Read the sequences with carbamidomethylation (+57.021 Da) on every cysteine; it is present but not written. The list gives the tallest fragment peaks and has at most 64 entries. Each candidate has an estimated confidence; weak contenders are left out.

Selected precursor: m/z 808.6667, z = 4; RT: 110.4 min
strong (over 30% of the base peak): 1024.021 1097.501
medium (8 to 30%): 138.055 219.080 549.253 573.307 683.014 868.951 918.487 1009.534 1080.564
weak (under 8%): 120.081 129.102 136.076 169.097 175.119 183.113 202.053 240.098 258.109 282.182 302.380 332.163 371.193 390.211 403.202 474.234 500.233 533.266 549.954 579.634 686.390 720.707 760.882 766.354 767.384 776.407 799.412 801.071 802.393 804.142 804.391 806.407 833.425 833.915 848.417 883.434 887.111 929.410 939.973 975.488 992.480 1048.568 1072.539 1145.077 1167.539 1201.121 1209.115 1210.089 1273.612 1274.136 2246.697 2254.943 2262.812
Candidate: AM[Oxidation]LAAVLEQELPALAENLHQEQKQEQGAR
Probability correct: 99%
Chemical formula: C137H227N41O47S; Monoisotopic mass: 3230.6354 Da; Mass error: +0.7 ppm; Cleavages seen: 14 of 28; Protein: Mitogen-activated protein kinase kinase kinase 6 (MAP3K6, O95382)
Ions assigned:
- 175.119: y1 +R
- 883.434: y15^2
- 939.973: y16^2 +L
- 975.488: y17^2 +A
- 1024.021: y18^2 +P
- 683.014: y18^3
- 1080.564: y19^2 +L
- 720.707: y19^3
- 1145.077: y20^2 +E
- 1209.115: y21^2 +Q
- 806.407: y21^3
- 1273.612: y22^2 +E
- 887.111: y23^3 +L
- 219.080: b2 +AM[Oxidation]
- 332.163: b3 +L
- 403.202: b4 +A
- 474.234: b5 +A
- 573.307: b6 +V
- 686.390: b7 +L
- 1072.539: b10 +EQE
- 799.412: y7-NH3
- 169.097: int(PA)
- 240.098: int(EQ-H2O)
- 258.109: int(EQ)
- 282.182: int(LPA)
- 371.193: int(LEQ)
- 500.233: int(LEQE)

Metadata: The sample derives from Homo sapiens. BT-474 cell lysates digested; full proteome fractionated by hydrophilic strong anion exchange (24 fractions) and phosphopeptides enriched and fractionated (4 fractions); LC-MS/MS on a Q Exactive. The sample: material: cultured breast cancer cells. enzyme=trypsin. Fragmentation | HCD.